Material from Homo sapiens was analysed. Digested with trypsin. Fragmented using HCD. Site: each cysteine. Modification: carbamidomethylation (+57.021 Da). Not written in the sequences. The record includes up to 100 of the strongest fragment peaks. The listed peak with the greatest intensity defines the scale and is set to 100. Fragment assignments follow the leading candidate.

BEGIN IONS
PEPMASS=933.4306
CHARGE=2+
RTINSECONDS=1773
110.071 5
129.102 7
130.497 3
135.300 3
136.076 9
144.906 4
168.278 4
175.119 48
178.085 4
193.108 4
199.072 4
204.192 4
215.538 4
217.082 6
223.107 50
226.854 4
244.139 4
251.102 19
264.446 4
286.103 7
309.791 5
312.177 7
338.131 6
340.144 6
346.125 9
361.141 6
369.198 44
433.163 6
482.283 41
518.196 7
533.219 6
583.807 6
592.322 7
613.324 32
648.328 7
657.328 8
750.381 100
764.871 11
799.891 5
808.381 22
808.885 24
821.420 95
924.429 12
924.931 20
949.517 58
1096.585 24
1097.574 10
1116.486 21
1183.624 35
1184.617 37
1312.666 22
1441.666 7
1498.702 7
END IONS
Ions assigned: 175.12 -> y1 +R, 312.18 -> y2 +H, 369.20 -> y3 +G, 482.28 -> y4 +L, 613.32 -> y5 +M, 750.38 -> y6 +H, 821.42 -> y7 +A, 949.52 -> y8 +K, 1096.59 -> y9 +F, 1183.62 -> y10 +S, 1312.67 -> y11 +E, 764.87 -> y13++ +SE, 808.38 -> y14++ +S, 251.10 -> b2 +SY, 338.13 -> b3 +S, 1116.49 -> b10, 648.33 -> y11-NH3++, 223.11 -> a2, 924.43 -> prec-H2O++, 924.93 -> prec-NH3++, 199.07 -> int. SE-H2O, 217.08 -> int. SE, 340.14 -> int. AHM, 346.13 -> int. SEE, 110.07 -> H immonium, 136.08 -> Y immonium, 808.89 -> y14++ iso1, 1184.62 -> y10 iso1
Proposed sequence: SYSSEESFKAHMLGHR 99%
PTMs: none
Calculated monoisotopic mass: 1864.8526 Da
Error: -3.2 ppm
Intensity explained: 85%